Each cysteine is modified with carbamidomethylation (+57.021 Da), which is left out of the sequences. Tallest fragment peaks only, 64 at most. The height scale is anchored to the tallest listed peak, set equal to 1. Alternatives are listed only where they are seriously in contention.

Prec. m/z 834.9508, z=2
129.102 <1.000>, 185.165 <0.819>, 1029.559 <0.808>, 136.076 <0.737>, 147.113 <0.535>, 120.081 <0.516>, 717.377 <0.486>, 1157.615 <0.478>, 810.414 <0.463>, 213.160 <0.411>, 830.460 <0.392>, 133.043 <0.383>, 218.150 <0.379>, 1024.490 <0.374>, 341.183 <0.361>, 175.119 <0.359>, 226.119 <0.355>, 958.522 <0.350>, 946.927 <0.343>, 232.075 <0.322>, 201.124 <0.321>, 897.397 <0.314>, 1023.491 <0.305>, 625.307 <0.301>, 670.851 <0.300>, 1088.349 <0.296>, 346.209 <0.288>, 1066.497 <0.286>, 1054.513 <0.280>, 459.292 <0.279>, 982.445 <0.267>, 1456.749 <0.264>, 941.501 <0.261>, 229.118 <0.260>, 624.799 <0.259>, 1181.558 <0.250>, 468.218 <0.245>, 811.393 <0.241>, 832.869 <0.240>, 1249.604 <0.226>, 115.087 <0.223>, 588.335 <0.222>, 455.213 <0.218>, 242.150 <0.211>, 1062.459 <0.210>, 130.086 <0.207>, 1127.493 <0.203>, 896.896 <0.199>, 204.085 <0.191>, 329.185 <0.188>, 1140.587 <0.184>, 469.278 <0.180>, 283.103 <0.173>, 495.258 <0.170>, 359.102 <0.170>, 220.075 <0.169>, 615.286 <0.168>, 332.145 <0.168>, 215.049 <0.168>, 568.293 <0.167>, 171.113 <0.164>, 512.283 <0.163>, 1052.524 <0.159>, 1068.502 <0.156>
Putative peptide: LVGNQQAQIEELQAK 99%
Mods: none
Elemental formula: C71H121N21O25
Calculated monoisotopic mass: 1667.8842 Da
Precursor error: +1.7 ppm
From protein: Ankyrin repeat protein 1 (GL50803_0017551, A8BPT2)
Neutral mass: 1667.887 Da
Specificity: one end was not made by the enzyme
Stretches of unproven order: L1-V2, G3-Q5
Peak annotations:
mz,ion
129.10,y_1-H2O+
130.09,y_1-NH3+
147.11,y_1+
185.17,a_2+
201.12,y_2-NH3+
213.16,b_2+
218.15,y_2+
329.19,y_3-NH3+
346.21,y_3+
459.29,y_4+
495.26,b_5-NH3+
512.28,b_5+
588.34,y_5+
717.38,y_6+
830.46,y_7+
941.50,y_8-NH3+
958.52,y_8+
1029.56,y_9+
1140.59,y_10-NH3+
1157.62,y_10+
1456.75,y_13+

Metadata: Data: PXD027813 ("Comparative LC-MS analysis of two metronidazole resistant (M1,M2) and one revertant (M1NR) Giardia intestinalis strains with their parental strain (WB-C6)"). Material from Giardia lamblia ATCC 50803 was analysed. Sample details: material: trophozoite cells; medium: TYI-S-33; strain: WB-C6; genotype: parental, metronidazole sensitive. The protease here was trypsin. Fragment spectra were generated by HCD and measured on Q Exactive Plus.